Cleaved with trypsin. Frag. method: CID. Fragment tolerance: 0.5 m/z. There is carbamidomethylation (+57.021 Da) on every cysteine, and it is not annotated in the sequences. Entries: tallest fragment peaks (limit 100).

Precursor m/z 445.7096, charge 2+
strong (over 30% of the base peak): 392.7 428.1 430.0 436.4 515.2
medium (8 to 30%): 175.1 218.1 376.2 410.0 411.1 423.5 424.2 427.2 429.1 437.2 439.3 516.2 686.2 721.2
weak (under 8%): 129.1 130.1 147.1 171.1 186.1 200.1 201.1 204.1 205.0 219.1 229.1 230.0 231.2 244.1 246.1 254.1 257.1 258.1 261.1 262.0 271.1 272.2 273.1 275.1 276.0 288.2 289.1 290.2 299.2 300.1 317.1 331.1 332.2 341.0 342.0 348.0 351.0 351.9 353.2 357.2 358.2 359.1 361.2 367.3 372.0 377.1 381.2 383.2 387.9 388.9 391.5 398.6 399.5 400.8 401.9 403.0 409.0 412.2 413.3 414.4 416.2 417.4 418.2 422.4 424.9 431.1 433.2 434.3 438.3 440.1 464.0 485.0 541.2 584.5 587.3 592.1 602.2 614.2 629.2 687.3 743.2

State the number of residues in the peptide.
It has 8 residues.

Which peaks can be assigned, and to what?
m/z 175.1: y1 +R
m/z 418.2: y3 +EN
m/z 515.2: y4 +P
m/z 686.2: y6 +GN
m/z 205.0: b2 +FG
m/z 376.2: b4 +GN
m/z 602.2: b6 +PE
m/z 244.1: b3-18
m/z 359.1: b4-17
m/z 436.4: precursor-18^2+
m/z 377.1: b4 M+1
m/z 516.2: y4 M+1
m/z 687.3: y6 M+1

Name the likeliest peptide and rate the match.
FGGNPENR - 99%